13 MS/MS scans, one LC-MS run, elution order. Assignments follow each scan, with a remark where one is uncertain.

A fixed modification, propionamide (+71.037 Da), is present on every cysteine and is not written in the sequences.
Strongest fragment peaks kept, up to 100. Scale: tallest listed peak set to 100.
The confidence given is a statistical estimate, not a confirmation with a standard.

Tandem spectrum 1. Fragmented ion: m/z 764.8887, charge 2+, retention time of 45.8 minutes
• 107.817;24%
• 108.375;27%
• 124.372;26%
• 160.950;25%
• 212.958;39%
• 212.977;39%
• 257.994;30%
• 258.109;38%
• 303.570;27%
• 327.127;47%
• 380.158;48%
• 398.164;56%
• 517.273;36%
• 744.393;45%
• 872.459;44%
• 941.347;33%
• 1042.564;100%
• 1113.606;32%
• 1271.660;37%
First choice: EQSAAGLQNLGAAE[Methyl]R (confidence 35%)
Peak labels: 517.273 (y5); 744.393 (y7); 872.459 (y8); 1042.564 (y10); 1113.606 (y11); 1271.660 (y13); 258.109 (b2); 327.127 (b3-H2O); 398.164 (b4-H2O)

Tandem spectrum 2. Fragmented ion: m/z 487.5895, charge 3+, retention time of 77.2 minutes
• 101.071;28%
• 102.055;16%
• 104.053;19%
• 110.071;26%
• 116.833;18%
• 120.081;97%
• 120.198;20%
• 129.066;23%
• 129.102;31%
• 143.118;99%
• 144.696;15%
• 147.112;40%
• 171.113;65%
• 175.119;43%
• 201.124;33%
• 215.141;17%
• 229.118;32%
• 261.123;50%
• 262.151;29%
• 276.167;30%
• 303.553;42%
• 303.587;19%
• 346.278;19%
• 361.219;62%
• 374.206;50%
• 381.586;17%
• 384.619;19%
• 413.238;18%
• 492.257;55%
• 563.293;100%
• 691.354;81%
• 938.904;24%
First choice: GIVEQEIQAMVSR with an M+1 precursor (confidence 98%)
Monoisotopic mass: 1458.7501 Da; Explained intensity: 54%; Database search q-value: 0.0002; Order not fixed by the main ion series: G1-I2, V3-I7
Peak labels: 175.119 (y1); 262.151 (y2); 361.219 (y3); 492.257 (y4); 563.293 (y5); 691.354 (y6); 171.113 (b2); 143.118 (a2); 201.124 (internal VE-CO); 229.118 (internal VE); 101.071 (imm(Q)); 102.055 (imm(E)); 104.053 (imm(M))

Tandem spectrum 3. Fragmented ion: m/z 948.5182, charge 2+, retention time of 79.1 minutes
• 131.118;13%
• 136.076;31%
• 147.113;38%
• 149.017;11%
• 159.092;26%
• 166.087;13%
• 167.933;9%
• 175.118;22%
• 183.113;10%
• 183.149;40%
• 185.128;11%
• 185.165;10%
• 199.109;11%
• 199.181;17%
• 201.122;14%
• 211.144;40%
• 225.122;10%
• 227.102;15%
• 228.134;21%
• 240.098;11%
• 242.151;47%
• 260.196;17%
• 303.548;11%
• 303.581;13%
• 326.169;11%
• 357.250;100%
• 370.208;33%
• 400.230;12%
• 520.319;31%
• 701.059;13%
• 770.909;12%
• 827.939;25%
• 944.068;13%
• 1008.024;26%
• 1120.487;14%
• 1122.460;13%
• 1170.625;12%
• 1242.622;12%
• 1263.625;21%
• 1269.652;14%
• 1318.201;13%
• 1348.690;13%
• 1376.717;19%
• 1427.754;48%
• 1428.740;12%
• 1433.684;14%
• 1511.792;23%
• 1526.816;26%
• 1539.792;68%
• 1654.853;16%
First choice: LQQVGTVSELWIYPIK + a sodium ion in place of a proton (+21.982 Da) (site open) (confidence 90%)
Peak labels: 147.113 (y1); 260.196 (y2); 357.250 (y3); 520.319 (y4); 1170.625 (y9); 1427.754 (y12); 1526.816 (y13); 1654.853 (y14); 827.939 (y14^2); 242.151 (b2); 370.208 (b3); 1263.625 (b11); 1376.717 (b12); 1539.792 (b13); 225.122 (b2-NH3); 1511.792 (a13); 183.113 (internal TV-H2O); 183.149 (internal PI-CO); 201.122 (internal TV); 211.144 (internal PI); 228.134 (internal QV); 136.076 (imm(Y)); 159.092 (imm(W))

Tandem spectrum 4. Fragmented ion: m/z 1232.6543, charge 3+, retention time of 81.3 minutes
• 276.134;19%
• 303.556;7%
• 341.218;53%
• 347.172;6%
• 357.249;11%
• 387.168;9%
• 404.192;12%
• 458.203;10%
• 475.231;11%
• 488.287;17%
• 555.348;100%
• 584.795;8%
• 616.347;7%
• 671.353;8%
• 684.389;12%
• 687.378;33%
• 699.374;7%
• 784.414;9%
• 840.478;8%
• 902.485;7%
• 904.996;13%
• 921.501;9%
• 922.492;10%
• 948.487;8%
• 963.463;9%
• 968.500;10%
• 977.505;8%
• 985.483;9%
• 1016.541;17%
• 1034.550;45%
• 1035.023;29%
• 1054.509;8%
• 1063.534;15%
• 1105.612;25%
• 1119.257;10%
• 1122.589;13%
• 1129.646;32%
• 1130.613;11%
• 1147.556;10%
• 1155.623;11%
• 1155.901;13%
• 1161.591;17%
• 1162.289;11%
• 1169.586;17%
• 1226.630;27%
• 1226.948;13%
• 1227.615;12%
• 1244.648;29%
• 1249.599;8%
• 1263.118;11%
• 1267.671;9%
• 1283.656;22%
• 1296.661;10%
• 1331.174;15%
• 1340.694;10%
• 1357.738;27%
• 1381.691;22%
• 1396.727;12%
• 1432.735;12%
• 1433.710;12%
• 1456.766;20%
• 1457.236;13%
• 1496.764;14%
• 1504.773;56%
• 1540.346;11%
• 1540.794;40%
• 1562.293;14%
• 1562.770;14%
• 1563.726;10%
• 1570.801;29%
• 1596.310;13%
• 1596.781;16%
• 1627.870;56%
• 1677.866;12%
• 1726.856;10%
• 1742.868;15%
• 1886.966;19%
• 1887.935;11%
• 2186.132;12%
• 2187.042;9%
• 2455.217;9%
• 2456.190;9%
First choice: LVQFQAPHLAGPHLGLESGN[Deamidated]GGGVIDLNAFEPTLPK with an M+1 precursor (confidence 90%)
Monoisotopic mass: 3693.9155 Da; Explained intensity: 63%; Order not fixed by the main ion series: L1-V2, P7-H8, G11-H13, G15-L16, S18-G19, G21-V24, P32-T33, L34-K36
Peak labels: 357.249 (y3); 555.348 (y5); 684.389 (y6); 902.485 (y8); 1016.541 (y9); 1129.646 (y10); 1244.648 (y11); 1357.738 (y12); 1627.870 (y16); 1742.868 (y17); 1886.966 (y19); 2186.132 (y22); 1331.174 (y27^2); 1504.773 (y30^2); 1677.866 (y33^2); 1161.591 (y34^3); 341.218 (b3); 488.287 (b4); 616.347 (b5); 687.378 (b6); 921.501 (b8); 1105.612 (b10); 1396.727 (b13); 840.478 (b16^2); 904.996 (b17^2); 1034.550 (b20^2); 1169.586 (b24^2); 1283.656 (b26^2); 1432.735 (b29^2); 1570.801 (b31^2); 1227.615 (y11-NH3); 1340.694 (y12-NH3); 968.500 (b19-NH3^2); 1562.293 (b31-NH3^2); 1226.630 (precursor-NH3^3); 276.134 (internal QF); 347.172 (internal FQA); 404.192 (internal QFQ); 475.231 (internal QFQA)

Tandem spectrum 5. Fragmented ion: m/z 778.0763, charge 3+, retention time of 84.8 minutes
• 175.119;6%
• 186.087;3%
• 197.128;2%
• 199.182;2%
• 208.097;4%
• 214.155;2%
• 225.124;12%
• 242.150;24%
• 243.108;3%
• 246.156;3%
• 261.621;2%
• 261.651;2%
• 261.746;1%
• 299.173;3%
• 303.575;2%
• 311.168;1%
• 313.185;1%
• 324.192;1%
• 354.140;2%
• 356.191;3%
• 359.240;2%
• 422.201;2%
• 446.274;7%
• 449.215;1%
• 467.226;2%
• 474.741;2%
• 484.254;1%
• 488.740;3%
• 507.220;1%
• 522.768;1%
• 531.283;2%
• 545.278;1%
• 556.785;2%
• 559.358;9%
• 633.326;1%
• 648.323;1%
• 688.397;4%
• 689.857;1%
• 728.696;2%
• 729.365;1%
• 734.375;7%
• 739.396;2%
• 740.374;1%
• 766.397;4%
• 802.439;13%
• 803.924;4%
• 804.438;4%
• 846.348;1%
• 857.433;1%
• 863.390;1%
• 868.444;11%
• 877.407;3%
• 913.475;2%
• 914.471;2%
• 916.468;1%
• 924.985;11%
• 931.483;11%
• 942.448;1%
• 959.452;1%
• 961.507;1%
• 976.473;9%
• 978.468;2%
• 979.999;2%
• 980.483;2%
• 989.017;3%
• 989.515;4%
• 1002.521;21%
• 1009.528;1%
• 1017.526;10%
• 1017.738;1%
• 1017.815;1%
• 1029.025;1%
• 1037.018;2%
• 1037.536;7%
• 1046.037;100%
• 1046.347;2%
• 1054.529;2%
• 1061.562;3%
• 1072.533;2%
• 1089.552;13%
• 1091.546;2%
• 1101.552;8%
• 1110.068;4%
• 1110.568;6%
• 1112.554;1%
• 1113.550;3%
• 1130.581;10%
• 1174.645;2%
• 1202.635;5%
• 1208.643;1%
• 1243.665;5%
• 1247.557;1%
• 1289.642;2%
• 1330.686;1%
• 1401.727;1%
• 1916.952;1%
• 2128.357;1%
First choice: LQGGQIEEVILQAENELSLAR and a sodium ion in place of a proton (+21.982 Da), position not fixed by the fragments (confidence 90%)
Peak labels: 175.119 (y1); 246.156 (y2); 359.240 (y3); 446.274 (y4); 559.358 (y5); 688.397 (y6); 802.439 (y7); 931.483 (y8); 1002.521 (y9); 1130.581 (y10); 1243.665 (y11); 803.924 (y14^2); 868.444 (y15^2); 924.985 (y16^2); 989.017 (y17^2); 1017.526 (y18^2); 1046.037 (y19^2); 1110.068 (y20^2); 242.150 (b2); 299.173 (b3); 356.191 (b4); 484.254 (b5); 877.407 (b8); 976.473 (b9); 1089.552 (b10); 1202.635 (b11); 1330.686 (b12); 1401.727 (b13); 913.475 (y8-H2O); 1113.550 (y10-NH3); 556.785 (y10-H2O^2); 916.468 (y16-NH3^2); 1037.536 (y19-NH3^2); 1101.552 (y20-NH3^2); 225.124 (b2-NH3); 467.226 (b5-NH3); 959.452 (b9-NH3); 1072.533 (b10-NH3); 214.155 (a2); 1061.562 (a10); 1174.645 (a11); 186.087 (internal QG); 243.108 (internal QGG); 313.185 (internal LQA); 914.471 (y8-H2O iso1); 989.515 (y17^2 iso1); 1110.568 (y20^2 iso1)

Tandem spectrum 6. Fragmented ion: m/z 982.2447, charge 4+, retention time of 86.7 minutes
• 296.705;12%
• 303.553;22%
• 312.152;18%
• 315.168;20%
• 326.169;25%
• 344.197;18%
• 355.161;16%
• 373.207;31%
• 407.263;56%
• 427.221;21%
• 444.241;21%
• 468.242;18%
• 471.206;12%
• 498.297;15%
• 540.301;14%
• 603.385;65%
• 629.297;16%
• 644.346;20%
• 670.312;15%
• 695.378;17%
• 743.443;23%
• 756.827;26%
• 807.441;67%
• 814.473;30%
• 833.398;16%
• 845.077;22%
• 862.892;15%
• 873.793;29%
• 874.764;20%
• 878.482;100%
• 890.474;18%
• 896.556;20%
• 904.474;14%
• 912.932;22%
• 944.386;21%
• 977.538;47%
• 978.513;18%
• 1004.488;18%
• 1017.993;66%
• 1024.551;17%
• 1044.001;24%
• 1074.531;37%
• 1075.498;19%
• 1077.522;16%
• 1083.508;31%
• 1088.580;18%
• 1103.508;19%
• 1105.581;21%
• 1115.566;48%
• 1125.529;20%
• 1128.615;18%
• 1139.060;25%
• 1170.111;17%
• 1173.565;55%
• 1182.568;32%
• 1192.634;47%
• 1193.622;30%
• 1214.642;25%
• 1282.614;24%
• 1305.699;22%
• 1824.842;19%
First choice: SPLEE[Methyl]CAEGEPFHIVTPLLESWALSQVAGM[Oxidation]PVFLK (confidence 15%); SPLEECAE[Methyl]GEPFHIVTPLLESWALSQVAGM[Oxidation]PVFLK (confidence 15%); SPLEECAEGE[Methyl]PFHIVTPLLESWALSQVAGM[Oxidation]PVFLK (confidence 5%)
The doubt is over which residue is modified.
Peak labels for the first candidate: 407.263 (y3); 603.385 (y5); 807.441 (y7); 878.482 (y8); 977.538 (y9); 1192.634 (y11); 1305.699 (y12); 427.221 (b4); 944.386 (b8); 1824.842 (b16); 912.932 (b16^2); 1017.993 (b18^2); 1074.531 (b19^2); 1139.060 (b20^2); 1182.568 (b21^2); 743.443 (y7-CH4SO); 1088.580 (y10-NH3); 1173.565 (b21-H2O^2); 315.168 (internal SQV); 344.197 (internal PVF); 540.301 (internal PLLES)

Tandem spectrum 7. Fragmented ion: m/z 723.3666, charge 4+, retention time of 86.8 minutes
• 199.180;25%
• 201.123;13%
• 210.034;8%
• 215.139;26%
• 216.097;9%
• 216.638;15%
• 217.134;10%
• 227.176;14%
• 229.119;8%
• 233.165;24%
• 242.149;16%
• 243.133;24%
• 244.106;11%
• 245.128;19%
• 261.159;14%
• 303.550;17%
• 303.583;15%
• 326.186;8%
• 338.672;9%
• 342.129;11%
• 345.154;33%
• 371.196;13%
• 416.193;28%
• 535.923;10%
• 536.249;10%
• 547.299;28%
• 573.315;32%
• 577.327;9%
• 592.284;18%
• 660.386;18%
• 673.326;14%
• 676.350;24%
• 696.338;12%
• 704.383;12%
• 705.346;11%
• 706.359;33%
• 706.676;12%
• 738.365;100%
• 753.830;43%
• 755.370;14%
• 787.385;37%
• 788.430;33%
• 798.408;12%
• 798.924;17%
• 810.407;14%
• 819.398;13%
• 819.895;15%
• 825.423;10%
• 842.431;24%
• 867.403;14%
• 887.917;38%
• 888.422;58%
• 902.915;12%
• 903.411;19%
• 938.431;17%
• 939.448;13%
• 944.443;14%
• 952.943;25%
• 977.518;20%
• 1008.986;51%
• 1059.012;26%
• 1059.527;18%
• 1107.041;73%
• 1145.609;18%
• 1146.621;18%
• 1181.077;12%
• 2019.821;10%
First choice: TGWALFPVLEHELESQFIDEDTRR with an M+2 precursor (confidence 90%)
Monoisotopic mass: 2887.4141 Da; Explained intensity: 38%; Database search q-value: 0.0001; Order not fixed by the main ion series: T1-W3, P7-V8, L9-E10, E12-D19, T22-R24
Peak labels: 216.638 (y3^2); 547.299 (y4); 338.672 (y5^2); 819.398 (y13^2); 887.917 (y14^2); 592.284 (y14^3); 1008.986 (y16^2); 738.365 (y18^3); 787.385 (y19^3); 345.154 (b3); 416.193 (b4); 676.350 (b6); 1107.041 (b19^2); 819.895 (y13^2 iso1); 888.422 (y14^2 iso1)

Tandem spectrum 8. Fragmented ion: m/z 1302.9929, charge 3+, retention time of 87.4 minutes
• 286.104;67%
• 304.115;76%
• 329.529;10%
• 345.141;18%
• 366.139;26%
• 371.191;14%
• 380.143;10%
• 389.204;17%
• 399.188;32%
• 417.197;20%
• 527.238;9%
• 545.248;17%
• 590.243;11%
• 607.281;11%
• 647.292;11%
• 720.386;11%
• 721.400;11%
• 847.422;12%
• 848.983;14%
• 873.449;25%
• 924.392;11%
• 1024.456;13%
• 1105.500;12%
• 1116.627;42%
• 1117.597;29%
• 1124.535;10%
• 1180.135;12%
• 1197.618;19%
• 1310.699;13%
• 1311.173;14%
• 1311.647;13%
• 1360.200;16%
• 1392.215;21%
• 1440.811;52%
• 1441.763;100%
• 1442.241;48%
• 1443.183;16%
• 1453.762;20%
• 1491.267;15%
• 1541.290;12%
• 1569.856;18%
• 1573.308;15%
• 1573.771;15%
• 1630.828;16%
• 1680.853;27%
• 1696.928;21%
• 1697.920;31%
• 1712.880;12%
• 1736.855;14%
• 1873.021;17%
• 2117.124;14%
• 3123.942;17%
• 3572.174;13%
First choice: SDTIQTDYVVYM[Oxidation]DELASFIGAKPN[Deamidated]IPWLFLTDPK with an M+2 precursor (confidence 90%)
Monoisotopic mass: 3903.9169 Da; Explained intensity: 51%; Order not fixed by the main ion series: S1-T3, T6-Y8, Y11-I19, G20-A21, P23-I25, P26-L28, F29-K34
Peak labels: 720.386 (y6); 1116.627 (y9); 1441.763 (y12); 721.400 (y12^2); 1569.856 (y13); 1697.920 (y15); 1392.215 (y24^2); 1491.267 (y26^2); 1680.853 (y29^2); 304.115 (b3); 417.197 (b4); 545.248 (b5); 924.392 (b8); 1360.200 (y24-CH4SO^2); 286.104 (b3-H2O); 399.188 (b4-H2O); 527.238 (b5-H2O); 1105.500 (b10-NH3); 389.204 (a4); 345.141 (internal QTD); 380.143 (internal TDY)

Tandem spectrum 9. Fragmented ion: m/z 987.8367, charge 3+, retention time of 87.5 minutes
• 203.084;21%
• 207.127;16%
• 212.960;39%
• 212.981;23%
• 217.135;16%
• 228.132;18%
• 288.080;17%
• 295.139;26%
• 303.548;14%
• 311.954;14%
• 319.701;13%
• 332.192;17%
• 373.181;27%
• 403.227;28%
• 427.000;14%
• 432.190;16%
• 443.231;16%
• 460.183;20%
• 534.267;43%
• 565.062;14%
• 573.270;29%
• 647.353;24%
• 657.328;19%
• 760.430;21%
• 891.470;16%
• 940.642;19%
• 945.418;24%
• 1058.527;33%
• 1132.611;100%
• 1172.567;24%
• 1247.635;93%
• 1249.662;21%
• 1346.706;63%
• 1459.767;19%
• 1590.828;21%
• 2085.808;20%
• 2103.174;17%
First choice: AMEGAIDGSLINPTMIVDPFQIIMAANK with an M+1 precursor (confidence 98%)
Monoisotopic mass: 2959.4857 Da; Explained intensity: 67%; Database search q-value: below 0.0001; Order not fixed by the main ion series: A1-M2, E3-A5, D7-L10, P13-T14, P19-Q21, A26-K28
Peak labels: 332.192 (y3); 403.227 (y4); 534.267 (y5); 647.353 (y6); 760.430 (y7); 1132.611 (y10); 1247.635 (y11); 1346.706 (y12); 1459.767 (y13); 1590.828 (y14); 203.084 (b2); 460.183 (b5); 573.270 (b6); 945.418 (b10); 1058.527 (b11); 1172.567 (b12); 432.190 (a5); 228.132 (internal IN); 443.231 (internal PTMI); 657.328 (internal PTMIVD)

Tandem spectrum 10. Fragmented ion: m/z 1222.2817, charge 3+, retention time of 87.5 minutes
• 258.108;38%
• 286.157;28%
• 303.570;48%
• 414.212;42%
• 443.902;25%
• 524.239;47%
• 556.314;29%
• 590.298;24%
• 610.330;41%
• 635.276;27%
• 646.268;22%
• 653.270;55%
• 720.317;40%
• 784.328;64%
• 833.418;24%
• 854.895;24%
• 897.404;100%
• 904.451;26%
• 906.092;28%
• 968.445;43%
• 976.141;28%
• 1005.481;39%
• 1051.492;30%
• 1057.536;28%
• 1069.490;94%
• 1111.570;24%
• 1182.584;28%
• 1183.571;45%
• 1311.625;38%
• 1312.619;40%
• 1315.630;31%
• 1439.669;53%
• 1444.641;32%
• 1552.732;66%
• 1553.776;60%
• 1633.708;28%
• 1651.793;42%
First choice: WVQTLSDQVQEELLNTQVIQELTALMEETM[Oxidation]K with an M+1 precursor (confidence 75%); WVQTLSDQVQEELLN[Deamidated]TQVIQELTALMEETM[Oxidation]K (confidence 5%)
Either deamidation, or the instrument picked a heavier isotope.
Peak labels for the first candidate: 524.239 (y4); 653.270 (y5); 784.328 (y6); 897.404 (y7); 968.445 (y8); 1069.490 (y9); 1182.584 (y10); 1311.625 (y11); 1439.669 (y12); 1552.732 (y13); 286.157 (b2); 414.212 (b3); 1057.536 (b9); 635.276 (y5-H2O); 904.451 (y8-CH4SO); 1051.492 (y9-H2O); 610.330 (b5-H2O); 258.108 (internal QE); 1312.619 (y11 iso1)

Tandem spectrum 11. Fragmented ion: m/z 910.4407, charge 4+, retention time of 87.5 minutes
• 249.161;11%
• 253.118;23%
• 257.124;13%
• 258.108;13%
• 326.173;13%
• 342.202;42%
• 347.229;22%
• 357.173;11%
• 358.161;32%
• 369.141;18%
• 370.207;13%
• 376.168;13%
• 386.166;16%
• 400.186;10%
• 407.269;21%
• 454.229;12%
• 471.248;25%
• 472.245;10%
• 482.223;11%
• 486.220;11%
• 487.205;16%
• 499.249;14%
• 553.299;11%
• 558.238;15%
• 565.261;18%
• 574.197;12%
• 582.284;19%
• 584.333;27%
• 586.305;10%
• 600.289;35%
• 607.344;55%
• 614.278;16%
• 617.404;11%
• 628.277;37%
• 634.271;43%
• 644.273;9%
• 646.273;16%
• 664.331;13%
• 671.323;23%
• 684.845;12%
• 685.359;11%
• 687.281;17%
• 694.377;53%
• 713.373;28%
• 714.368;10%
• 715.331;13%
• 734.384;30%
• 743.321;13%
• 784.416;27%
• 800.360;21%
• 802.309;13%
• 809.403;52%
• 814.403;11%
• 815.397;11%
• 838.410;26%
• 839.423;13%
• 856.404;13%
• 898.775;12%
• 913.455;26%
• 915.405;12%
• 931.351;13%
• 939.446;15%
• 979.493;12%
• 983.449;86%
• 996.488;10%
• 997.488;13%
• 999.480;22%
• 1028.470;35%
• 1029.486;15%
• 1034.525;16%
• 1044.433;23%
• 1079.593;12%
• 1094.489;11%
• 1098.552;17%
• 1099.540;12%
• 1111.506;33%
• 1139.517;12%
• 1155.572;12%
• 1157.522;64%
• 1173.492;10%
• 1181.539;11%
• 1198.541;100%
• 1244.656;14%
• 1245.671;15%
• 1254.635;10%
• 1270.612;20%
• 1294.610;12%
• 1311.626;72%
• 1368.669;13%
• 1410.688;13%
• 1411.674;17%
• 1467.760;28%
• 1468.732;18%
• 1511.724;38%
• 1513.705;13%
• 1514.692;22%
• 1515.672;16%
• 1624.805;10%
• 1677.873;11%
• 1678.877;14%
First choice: IIDLEEAEDEIEDIQQEITVLSQCDSPYVTK with an M+2 precursor (confidence 95%)
Monoisotopic mass: 3635.7288 Da; Explained intensity: 49%; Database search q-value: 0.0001; Order not fixed by the main ion series: I1-D3, L4-E5, E12-D13, I14-E17, P27-Y28, V29-K31
Peak labels: 347.229 (y3); 607.344 (y5); 694.377 (y6); 809.403 (y7); 983.449 (y8); 1111.506 (y9); 1198.541 (y10); 1311.626 (y11); 1410.688 (y12); 1511.724 (y13); 1624.805 (y14); 342.202 (b3); 584.333 (b5); 713.373 (b6); 784.416 (b7); 913.455 (b8); 1028.470 (b9); 1157.522 (b10); 1270.612 (b11); 1514.692 (b13); 1094.489 (y9-NH3); 1294.610 (y11-NH3); 996.488 (y17-H2O^2); 1139.517 (b10-H2O); 257.124 (internal QQ); 258.108 (internal QE); 358.161 (internal DLE); 370.207 (internal IQQ); 386.166 (internal QQE); 471.248 (internal IDLE); 486.220 (internal EDIQ); 487.205 (internal DLEE); 499.249 (internal IQQE)

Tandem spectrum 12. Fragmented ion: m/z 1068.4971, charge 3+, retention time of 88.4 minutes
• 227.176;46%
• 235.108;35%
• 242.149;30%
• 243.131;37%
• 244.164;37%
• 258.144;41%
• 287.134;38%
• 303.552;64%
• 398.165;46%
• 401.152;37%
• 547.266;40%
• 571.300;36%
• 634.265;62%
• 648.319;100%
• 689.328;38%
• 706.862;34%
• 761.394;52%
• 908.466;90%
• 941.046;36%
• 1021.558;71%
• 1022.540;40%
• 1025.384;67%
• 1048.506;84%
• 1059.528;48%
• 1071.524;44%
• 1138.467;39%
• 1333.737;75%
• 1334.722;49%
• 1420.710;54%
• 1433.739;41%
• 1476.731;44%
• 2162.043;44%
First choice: DGDSEFM[Oxidation]NIIAN[Deamidated]EIGSEETLLFLTVGDEK (confidence 75%); DGDSEFM[Oxidation]NIIANEIGSEETLLFLTVGDEK with an M+1 precursor (confidence 15%)
Either deamidation, or the instrument picked a heavier isotope.
Peak labels for the first candidate: 547.266 (y5); 648.319 (y6); 761.394 (y7); 908.466 (y8); 1021.558 (y9); 1025.384 (b9); 1138.467 (b10); 258.144 (y2-H2O); 1476.731 (y13-NH3); 2162.043 (y20-NH3)

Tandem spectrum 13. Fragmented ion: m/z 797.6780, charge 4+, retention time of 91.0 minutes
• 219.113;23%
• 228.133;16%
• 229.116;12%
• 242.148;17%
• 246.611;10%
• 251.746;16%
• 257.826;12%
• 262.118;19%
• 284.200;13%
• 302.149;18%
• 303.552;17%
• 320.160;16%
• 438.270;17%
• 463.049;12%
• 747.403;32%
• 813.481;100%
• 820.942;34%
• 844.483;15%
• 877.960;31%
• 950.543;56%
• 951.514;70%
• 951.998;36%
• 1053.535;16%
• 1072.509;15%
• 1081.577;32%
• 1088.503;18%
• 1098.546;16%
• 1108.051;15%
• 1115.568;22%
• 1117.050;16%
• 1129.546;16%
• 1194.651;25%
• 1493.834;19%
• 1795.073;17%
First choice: AFTLGLAGLLGDGVFNFGELLMHPVLESLR with an M+1 precursor (confidence 85%)
Monoisotopic mass: 3185.6947 Da; Explained intensity: 65%; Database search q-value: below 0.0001; Order not fixed by the main ion series: A1-F2, L4-L9, G11-V14, G18-L20, P24-R30
Peak labels: 813.481 (y7); 950.543 (y8); 1081.577 (y9); 1194.651 (y10); 1493.834 (y13); 747.403 (y13^2); 820.942 (y14^2); 877.960 (y15^2); 951.514 (y16^2); 1115.568 (y20^2); 219.113 (b2); 320.160 (b3); 844.483 (b9); 302.149 (b3-H2O); 242.148 (internal GLA); 262.118 (internal FN)

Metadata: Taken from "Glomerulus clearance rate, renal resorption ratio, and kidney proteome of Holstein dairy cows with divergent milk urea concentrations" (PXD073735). This one is from Bos taurus. Sample details: strain: German Holstein; material: kidney cortex and medulla; medium: total mixed ration, 15% crude protein. Cleaved with trypsin. The measurements were made on Q Exactive HF.